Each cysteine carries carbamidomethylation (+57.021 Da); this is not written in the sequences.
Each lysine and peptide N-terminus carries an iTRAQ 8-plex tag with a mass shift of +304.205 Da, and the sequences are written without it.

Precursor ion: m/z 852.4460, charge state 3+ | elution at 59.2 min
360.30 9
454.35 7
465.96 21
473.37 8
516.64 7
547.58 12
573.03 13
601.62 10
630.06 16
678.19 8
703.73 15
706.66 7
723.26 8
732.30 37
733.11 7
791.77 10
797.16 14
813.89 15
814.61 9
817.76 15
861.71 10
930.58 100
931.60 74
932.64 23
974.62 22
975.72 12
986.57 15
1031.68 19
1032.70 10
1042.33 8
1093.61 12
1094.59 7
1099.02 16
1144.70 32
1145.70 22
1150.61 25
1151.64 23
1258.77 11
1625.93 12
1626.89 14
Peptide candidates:
1. ELENALGIGGFGYPAM(ox)AAINAR, 75%
2. ELENALGIGGFGYP(ox)AMAAINAR, 20%
The doubt is over which residue is modified.
Annotation, taking the likeliest candidate: y3 = 360.30; y4 = 473.37; y9 = 930.58; y9^2+ = 465.96; y10 = 1093.61; y11 = 1150.61; y13^2+ = 678.19; y14^2+ = 706.66; y16^2+ = 791.77; b6 = 974.62; b7 = 1031.68; b7^2+ = 516.64; b8 = 1144.70; b8^2+ = 573.03; b9^2+ = 601.62; b10 = 1258.77; b10^2+ = 630.06; b11^2+ = 703.73; b12^2+ = 732.30; b13 = 1625.93; b13^2+ = 813.89; b18^2+ = 1042.33; b19^2+ = 1099.02; b12-H2O^2+ = 723.26; y10^2+ or b2 = 547.58; y9 13C = 931.60; b6 13C = 975.72; b7 13C = 1032.70; y10 13C = 1094.59; b8 13C = 1145.70; b13 13C = 1626.89

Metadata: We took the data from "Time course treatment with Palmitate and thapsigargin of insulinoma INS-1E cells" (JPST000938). Material from Rattus rattus was analysed. Experimental condition: material: INS-1E insulinoma cells; strain: INS-1E. Digestion enzyme: trypsin. Fragmentation by CID; spectra measured on LTQ Orbitrap Velos. The fragment scans are low resolution (about ±0.5 m/z).